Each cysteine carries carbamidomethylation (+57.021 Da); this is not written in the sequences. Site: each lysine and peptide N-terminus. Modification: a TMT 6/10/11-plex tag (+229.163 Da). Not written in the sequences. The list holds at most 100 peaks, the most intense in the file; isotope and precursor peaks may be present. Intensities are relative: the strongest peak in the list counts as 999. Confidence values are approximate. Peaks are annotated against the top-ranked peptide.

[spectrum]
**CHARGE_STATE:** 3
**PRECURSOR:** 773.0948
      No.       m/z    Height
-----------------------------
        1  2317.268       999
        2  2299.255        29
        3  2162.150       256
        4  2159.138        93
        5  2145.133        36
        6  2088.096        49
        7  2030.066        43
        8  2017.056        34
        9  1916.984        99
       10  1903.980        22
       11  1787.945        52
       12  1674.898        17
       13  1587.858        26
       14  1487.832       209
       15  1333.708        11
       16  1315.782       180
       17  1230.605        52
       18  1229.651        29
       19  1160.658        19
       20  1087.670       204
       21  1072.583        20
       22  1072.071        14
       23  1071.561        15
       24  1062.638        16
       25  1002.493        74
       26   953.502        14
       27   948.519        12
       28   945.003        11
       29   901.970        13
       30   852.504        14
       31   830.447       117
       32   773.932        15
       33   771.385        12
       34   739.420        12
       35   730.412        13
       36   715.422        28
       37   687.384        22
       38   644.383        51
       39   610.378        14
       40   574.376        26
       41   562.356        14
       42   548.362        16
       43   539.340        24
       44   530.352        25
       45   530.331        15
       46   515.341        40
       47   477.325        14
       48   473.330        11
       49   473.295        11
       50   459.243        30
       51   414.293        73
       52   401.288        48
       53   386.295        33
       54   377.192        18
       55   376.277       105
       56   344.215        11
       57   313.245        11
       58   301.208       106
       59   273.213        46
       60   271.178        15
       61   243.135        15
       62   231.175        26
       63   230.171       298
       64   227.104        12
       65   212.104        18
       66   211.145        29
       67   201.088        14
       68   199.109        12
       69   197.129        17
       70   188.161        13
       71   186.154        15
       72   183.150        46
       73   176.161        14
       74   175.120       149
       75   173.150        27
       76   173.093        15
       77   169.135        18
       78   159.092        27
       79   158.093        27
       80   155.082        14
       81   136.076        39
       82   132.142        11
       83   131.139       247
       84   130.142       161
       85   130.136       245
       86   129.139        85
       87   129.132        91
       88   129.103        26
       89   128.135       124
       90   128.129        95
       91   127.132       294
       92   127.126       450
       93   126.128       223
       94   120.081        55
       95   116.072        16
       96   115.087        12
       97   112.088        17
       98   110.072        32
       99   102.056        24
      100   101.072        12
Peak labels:
175.120 → y1 +R
401.288 → y3 +LL
530.331 → y4 +E
730.412 → y6 +AE
1087.670 → y7 +K
1315.782 → y9 +LD
1487.832 → y11 +GD
901.970 → y14^2 +EAD
1903.980 → y15 +T
2017.056 → y16 +L
301.208 → b1 +A
414.293 → b2 +L
515.341 → b3 +T
644.383 → b4 +E
715.422 → b5 +A
830.447 → b6 +D
1002.493 → b8 +GD
1230.605 → b10 +LD
1587.858 → b11 +K
1787.945 → b13 +AE
1916.984 → b14 +E
2030.066 → b15 +L
158.093 → y1-NH3
271.178 → y2-NH3
273.213 → a1
386.295 → a2
2317.268 → p
687.384 → int(KAEE)
102.056 → imm(E)
112.088 → imm(R-NH3)
230.171 → intact tag
126.128 → tag reporter
127.126 → tag reporter
127.132 → tag reporter
128.129 → tag reporter
128.135 → tag reporter
129.132 → tag reporter
129.139 → tag reporter
130.136 → tag reporter
130.142 → tag reporter
131.139 → tag reporter
132.142 → tag reporter M+1
231.175 → intact tag M+1
Ranking:
1. ALTEADGDLDKAEELLR | 99%
Modified residues: only the fixed ones; Elemental formula: C94[13C]8H171N23[15N]2O35; Theoretical neutral mass: 2316.2579 Da; Precursor error: +2.0 ppm; Matched intensity: 77%; Bonds covered: 13 of 16; Species: Cupriavidus necator; Measured neutral mass: 2316.263 Da; Order not fixed by the main ion series: G7-D8, L9-D10, A12-E13

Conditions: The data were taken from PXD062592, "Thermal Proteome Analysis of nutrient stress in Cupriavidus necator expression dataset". Species: Cupriavidus necator H16. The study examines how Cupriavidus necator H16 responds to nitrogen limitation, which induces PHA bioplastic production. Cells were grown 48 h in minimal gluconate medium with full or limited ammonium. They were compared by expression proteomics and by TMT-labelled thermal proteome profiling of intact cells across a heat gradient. Sample details: strain: H16; material: cells. For digestion, trypsin was used. MS used: Q Exactive. Where isotope peaks gave a fragment's charge, it was converted to its singly charged m/z.